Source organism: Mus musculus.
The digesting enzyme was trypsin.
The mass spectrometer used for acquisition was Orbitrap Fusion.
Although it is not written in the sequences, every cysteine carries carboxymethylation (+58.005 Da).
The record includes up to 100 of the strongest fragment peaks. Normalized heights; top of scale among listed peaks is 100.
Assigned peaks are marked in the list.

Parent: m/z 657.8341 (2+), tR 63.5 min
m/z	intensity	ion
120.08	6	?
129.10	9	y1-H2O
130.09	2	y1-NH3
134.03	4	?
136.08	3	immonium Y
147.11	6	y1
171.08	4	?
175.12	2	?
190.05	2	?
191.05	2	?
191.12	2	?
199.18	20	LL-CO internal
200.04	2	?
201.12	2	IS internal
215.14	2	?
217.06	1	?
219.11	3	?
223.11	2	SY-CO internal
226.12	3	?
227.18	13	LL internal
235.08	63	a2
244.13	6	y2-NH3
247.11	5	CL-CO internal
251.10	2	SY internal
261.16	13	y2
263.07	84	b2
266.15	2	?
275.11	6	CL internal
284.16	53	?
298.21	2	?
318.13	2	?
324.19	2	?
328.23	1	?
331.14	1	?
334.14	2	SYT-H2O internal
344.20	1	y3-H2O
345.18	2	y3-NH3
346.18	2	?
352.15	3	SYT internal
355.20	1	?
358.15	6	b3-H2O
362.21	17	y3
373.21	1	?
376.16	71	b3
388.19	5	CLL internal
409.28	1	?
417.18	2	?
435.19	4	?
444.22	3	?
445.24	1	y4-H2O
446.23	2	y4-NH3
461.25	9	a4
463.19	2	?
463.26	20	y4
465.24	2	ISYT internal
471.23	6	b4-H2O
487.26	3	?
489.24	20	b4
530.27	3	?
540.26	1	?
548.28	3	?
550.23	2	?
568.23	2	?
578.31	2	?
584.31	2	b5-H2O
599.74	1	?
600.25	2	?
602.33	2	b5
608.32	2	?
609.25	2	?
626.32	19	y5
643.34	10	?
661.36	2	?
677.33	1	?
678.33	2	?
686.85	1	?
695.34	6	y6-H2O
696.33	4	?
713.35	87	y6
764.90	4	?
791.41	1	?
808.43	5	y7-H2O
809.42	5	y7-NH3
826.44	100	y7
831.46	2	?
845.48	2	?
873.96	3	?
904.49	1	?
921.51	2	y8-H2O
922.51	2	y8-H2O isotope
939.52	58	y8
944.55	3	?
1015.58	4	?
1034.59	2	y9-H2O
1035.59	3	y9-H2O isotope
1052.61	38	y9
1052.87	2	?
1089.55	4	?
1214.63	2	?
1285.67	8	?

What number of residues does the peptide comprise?
Length: 11 residues.

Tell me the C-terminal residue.
Residue: lysine (K).

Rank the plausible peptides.
TCLLISYTTNK
Probability correct: 99%

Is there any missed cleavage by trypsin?
There are none.

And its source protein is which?
Cell division control protein 42 homolog (Cdc42, P60766), residues 17 to 27.

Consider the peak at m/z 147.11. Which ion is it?
m/z 147.11 is assigned as y1, that is, the last residue (K), charge 1+.

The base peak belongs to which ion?
m/z 826.44 represents y7, namely the last 7 residues (ISYTTNK), charge 1+.